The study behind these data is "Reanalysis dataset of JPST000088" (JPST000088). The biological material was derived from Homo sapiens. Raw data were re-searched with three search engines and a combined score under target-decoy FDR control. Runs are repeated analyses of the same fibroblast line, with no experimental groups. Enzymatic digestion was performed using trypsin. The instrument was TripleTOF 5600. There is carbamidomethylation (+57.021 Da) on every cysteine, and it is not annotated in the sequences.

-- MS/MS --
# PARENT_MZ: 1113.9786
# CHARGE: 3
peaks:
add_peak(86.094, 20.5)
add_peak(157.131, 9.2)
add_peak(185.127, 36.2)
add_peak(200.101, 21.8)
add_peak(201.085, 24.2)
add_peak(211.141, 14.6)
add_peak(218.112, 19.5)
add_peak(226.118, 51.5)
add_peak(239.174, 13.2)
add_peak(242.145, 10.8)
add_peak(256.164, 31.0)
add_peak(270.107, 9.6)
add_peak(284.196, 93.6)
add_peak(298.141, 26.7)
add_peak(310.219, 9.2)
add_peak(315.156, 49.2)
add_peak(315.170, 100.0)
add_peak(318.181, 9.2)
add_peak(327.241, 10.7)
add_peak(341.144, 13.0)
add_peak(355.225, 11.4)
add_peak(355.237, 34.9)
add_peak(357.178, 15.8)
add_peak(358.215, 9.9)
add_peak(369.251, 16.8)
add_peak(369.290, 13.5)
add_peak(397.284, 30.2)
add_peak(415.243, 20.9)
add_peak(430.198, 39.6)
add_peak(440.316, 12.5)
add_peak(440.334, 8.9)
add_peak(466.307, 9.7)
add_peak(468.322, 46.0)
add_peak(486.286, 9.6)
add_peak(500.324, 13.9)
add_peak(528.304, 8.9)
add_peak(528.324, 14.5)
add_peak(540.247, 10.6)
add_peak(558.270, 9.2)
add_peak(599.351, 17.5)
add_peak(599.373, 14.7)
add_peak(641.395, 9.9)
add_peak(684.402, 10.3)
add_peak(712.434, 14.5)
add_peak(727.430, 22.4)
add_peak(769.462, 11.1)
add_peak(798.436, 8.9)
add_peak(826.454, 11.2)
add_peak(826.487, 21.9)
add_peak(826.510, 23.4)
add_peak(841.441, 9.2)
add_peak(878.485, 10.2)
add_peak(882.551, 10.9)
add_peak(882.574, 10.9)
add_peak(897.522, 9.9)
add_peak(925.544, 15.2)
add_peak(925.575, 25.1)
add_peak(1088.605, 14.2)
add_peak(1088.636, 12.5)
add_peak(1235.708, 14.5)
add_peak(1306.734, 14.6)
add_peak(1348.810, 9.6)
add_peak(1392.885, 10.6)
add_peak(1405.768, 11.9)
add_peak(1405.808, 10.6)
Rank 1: ALVIAPLFGIAQVVYFLGIAESLLGLLQDPQA, probability 0.90
Chemical formula: C160H255N35O42 | Theoretical neutral mass: 3338.8894 Da | Precursor error: +7.4 ppm | Matched intensity: 46% | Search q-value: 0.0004 | From protein: Mitochondrial glutamate carrier 1 (SLC25A22, Q9H936) | Position in protein: 292-323 | Observed mass: 3338.914 Da | Residues whose order the peaks leave open: A1-L2, P6-G9, I10-V14, Y15-L24, G25-Q28, Q31-A32
What each peak is: 86.094 -> immonium L/I | 157.131 -> a2 | 185.127 -> b2 | 201.085 -> y2-NH3 | 218.112 -> y2 | 284.196 -> b3 | 298.141 -> y3-NH3 | 315.170 -> y3 | 318.181 -> int LFG | 355.237 -> int LLQ | 357.178 -> int LQD | 358.215 -> int PLF | 369.290 -> a4 | 397.284 -> b4 | 430.198 -> y4 | 468.322 -> b5 | 528.324 -> int PLFGI | 540.247 -> y5-H2O | 841.441 -> y8 | 882.551 -> b9 | 1392.885 -> b14